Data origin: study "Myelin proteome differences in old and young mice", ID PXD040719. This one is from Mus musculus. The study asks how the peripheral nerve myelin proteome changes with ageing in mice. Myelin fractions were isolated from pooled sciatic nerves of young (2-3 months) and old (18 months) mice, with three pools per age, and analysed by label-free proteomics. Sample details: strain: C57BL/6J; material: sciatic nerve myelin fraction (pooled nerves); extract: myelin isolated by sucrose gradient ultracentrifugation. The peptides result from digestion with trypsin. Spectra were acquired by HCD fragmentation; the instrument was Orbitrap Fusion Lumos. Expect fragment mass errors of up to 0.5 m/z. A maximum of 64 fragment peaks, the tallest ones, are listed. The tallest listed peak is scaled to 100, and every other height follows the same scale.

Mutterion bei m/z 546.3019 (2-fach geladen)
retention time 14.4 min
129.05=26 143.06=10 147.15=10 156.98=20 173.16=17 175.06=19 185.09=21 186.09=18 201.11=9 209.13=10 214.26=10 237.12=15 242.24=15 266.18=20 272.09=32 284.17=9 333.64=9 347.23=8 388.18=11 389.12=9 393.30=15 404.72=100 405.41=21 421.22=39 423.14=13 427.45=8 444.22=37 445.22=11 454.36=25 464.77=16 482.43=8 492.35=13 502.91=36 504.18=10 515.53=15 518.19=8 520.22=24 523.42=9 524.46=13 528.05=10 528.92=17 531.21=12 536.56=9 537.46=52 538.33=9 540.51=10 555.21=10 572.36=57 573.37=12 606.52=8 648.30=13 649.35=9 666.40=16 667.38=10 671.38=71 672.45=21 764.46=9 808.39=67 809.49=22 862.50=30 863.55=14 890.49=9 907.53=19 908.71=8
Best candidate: SPVHVQPTAR [confident, 99%]
Calculated monoisotopic mass: 1090.5883 Da
Error: +0.8 ppm
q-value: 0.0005
Protein's organism: Mus musculus
Measured neutral mass: 1090.589 Da
Residues the ladder does not order: T8-A9
What each peak is:
m/z 175.06: y1
m/z 185.09: b2
m/z 266.18: b3-H2O
m/z 284.17: b3
m/z 347.23: y3
m/z 393.30: a4
m/z 404.72: y7(2+)
m/z 421.22: b4
m/z 444.22: y4
m/z 445.22: y4 isotope
m/z 454.36: y8(2+)
m/z 502.91: y9(2+)
m/z 520.22: b5
m/z 537.46: precursor-H2O(2+)
m/z 572.36: y5
m/z 573.37: y5 isotope
m/z 648.30: b6
m/z 671.38: y6
m/z 672.45: y6 isotope
m/z 808.39: y7
m/z 809.49: y7 isotope
m/z 890.49: y8-NH3
m/z 907.53: y8
m/z 908.71: y8 isotope